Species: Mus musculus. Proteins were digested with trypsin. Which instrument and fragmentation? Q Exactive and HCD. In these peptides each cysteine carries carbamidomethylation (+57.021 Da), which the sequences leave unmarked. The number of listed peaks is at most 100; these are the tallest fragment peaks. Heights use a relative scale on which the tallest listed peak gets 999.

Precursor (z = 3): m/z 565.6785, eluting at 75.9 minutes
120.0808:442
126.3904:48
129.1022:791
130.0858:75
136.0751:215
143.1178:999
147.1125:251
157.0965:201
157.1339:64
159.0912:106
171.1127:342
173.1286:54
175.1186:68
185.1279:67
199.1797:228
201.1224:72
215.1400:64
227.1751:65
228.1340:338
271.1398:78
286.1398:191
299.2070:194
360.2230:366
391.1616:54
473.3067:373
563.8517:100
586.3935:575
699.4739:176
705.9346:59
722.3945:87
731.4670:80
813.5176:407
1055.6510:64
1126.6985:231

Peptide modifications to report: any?
Modified: yes (a diglycine remnant of ubiquitin on K8).

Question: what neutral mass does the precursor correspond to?
Applying (m/z − 1.00728) × 3 yields 1694.014 Da.

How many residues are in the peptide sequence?
16 residues long.

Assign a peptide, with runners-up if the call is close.
GLGVEIAK[GG]NIILGGVK
P(correct): 0.99

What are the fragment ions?
129.10 y1-H2O, 130.09 y1-NH3, 143.12 a2, 147.11 y1, 157.10 GV internal, 157.13 IA-CO internal, 171.11 b2, 185.13 IA internal, 199.18 II-CO internal, 227.18 II internal, 228.13 b3, 286.14 GVE internal, 360.22 y4, 473.31 y5, 563.85 y10++, 586.39 y6, 699.47 y7, 813.52 y8, 1055.65 y9, 1126.70 y10

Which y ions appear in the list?
y1, y4, y5, y6, y7, y8, y9 and y10.